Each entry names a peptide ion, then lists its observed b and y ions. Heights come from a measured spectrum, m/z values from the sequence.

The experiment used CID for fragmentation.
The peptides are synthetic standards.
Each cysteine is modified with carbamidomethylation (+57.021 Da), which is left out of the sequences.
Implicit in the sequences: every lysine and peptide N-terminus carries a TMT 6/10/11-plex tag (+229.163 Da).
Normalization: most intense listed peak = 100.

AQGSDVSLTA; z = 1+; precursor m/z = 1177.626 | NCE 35
429.266, 6 b2
486.287, 4 b3
573.319, 8 b4
688.346, 100 b5
787.415, 41 b6
874.447, 73 b7
877.426, 2 y9
987.531, 88 b8
1088.578, 71 b9

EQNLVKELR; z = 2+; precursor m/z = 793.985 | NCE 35
288.203, 62 y2
359.213, 30 b1
417.246, 6 y3
487.271, 24 b2
550.853, 4 y7++
585.866, 26 b6++
601.314, 34 b3
614.882, 64 y8++
650.387, 72 b7++
706.929, 72 b8++
714.398, 64 b4
774.503, 38 y4
813.467, 36 b5
873.572, 34 y5
986.656, 28 y6
1100.699, 30 y7
1170.725, 20 b6
1228.757, 40 y8
1299.767, 100 b7
1412.851, 42 b8

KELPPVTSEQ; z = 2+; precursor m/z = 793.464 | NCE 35
464.199, 25 y4
512.334, 7 b5++
561.868, 31 b6++
587.428, 10 b1
612.392, 26 b7++
655.908, 15 b8++
660.320, 6 y6
716.471, 42 b2
720.429, 100 b9++
757.373, 87 y7
829.555, 95 b3
870.457, 7 y8
926.608, 7 b4
1122.729, 24 b6
1223.776, 7 b7
1310.808, 3 b8
1439.851, 5 b9

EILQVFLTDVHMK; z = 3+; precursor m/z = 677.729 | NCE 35
322.691, 35 y3++
359.213, 5 b1
372.225, 27 y4++
376.276, 62 y1
429.739, 7 y5++
472.297, 9 b2
480.263, 47 y6++
507.316, 97 y2
536.805, 17 y7++
585.381, 11 b3
610.339, 8 y8++
644.375, 100 y3
659.873, 37 y9++
713.440, 35 b4
723.902, 1 y10++
743.444, 16 y4
762.935, 60 b11++
780.445, 6 y11++
812.508, 59 b5
828.455, 26 b12++
836.987, 7 y12++
858.471, 18 y5
959.576, 50 b6
1072.660, 17 b7
1173.708, 5 b8
1219.671, 3 y8
1288.735, 23 b9
1318.739, 1 y9
1387.803, 17 b10

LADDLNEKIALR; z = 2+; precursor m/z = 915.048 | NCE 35
343.254, 15 b1
359.240, 6 y3
414.291, 11 b2
472.324, 13 y4
529.318, 73 b3
536.837, 4 y7++
593.379, 57 y8++
644.345, 87 b4
650.893, 64 y9++
679.390, 7 b8++
708.406, 10 y10++
735.932, 8 b9++
743.925, 10 y11++
757.429, 10 b5
771.451, 23 b10++
827.993, 22 b11++
829.582, 49 y5
871.472, 24 b6
958.625, 10 y6
1000.515, 35 b7
1072.668, 11 y7
1185.752, 100 y8
1300.779, 90 y9
1357.773, 6 b8
1415.806, 16 y10
1470.857, 5 b9
1486.843, 29 y11
1541.894, 7 b10
1654.978, 23 b11

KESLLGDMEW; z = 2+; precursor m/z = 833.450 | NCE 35
515.339, 9 b5++
543.850, 8 b6++
587.428, 3 b1
601.363, 67 b7++
666.883, 21 b8++
716.471, 9 b2
731.405, 100 b9++
750.313, 2 y6
803.503, 6 b3
863.397, 3 y7
916.587, 5 b4
950.429, 2 y8
1029.671, 5 b5
1201.719, 4 b7
1332.760, 5 b8
1461.802, 1 b9

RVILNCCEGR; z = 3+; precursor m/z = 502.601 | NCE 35
175.119, 6 y1
193.639, 3 b1++
232.140, 31 y2
243.174, 3 b2++
299.716, 3 b3++
341.126, 5 y5++
356.258, 4 b4++
361.183, 5 y3
386.271, 2 b1
398.147, 2 y6++
413.279, 9 b5++
454.689, 3 y7++
485.340, 9 b2
521.214, 11 y4
560.766, 5 y9++
573.310, 16 b7++
598.424, 4 b3
637.831, 100 b8++
666.342, 18 b9++
681.244, 12 y5
711.508, 2 b4
795.287, 10 y6
825.551, 2 b5
908.371, 2 y7
1021.455, 1 y8

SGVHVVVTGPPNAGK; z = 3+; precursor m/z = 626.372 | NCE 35
305.679, 23 b4++
309.692, 1 y4++
355.213, 30 b5++
358.219, 6 y5++
376.276, 4 y1
404.748, 48 b6++
406.745, 100 y6++
433.297, 22 y2
435.256, 12 y7++
454.282, 40 b7++
473.292, 7 b3
485.780, 11 y8++
504.334, 27 y3
533.316, 43 b9++
535.314, 8 y9++
581.843, 16 b10++
584.848, 5 y10++
610.351, 9 b4
618.377, 4 y4
687.391, 10 b12++
709.419, 9 b5
715.430, 22 y5
722.909, 27 b13++
751.420, 2 b14++
752.446, 2 y13++
808.488, 9 b6
812.483, 59 y6
869.504, 40 y7
907.556, 11 b7
970.552, 21 y8
1008.604, 7 b8
1065.625, 28 b9
1069.620, 7 y9
1168.689, 1 y10